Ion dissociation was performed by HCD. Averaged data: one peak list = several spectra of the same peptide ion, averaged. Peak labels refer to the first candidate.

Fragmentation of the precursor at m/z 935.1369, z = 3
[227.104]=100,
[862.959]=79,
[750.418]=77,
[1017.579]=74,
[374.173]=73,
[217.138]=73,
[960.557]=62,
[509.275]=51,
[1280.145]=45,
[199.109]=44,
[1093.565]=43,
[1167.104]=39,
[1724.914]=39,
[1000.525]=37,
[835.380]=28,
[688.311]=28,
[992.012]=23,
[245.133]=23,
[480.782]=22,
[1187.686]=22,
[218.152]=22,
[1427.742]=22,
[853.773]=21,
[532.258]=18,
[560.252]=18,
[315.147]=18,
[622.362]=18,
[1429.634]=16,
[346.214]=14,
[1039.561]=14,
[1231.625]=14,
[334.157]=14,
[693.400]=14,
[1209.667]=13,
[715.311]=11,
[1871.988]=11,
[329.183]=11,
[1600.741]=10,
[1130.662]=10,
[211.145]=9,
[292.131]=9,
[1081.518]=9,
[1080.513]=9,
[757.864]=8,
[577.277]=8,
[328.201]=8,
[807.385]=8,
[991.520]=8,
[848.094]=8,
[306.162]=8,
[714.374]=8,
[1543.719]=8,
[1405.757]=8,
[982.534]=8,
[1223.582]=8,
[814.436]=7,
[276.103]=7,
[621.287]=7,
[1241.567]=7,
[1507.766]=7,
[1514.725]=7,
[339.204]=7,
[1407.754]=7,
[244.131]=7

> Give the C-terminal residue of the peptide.
Lysine, symbol K.

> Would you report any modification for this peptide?
Yes, modified as follows: a sodium ion in place of a proton on E4.

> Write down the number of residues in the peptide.
The peptide has 25 residues.

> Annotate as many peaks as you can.
218.152 y2 | 346.214 y3 | 509.275 y4 | 622.362 y5 | 693.400 y6 | 750.418 y7 | 960.557 y9 | 480.782 y9++ | 1017.579 y10 | 1130.662 y11 | 1187.686 y12 | 1405.757 y14 | 1231.625 y22++ | 1280.145 y23++ | 853.773 y23+++ | 245.133 b2 | 328.201 y3-H2O | 329.183 y3-NH3 | 217.138 a2 | 199.109 PT internal | 211.145 PI internal | 276.103 SMG internal | 292.131 YQ internal | 306.162 FW-CO internal | 315.147 WQ internal | 334.157 FW internal | 339.204 PIGA internal

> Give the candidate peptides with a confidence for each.
- LMPEFWQFPTVSMGLGPIGAIYQAK + a sodium ion in place of a proton (+21.982 Da) (site open)	99%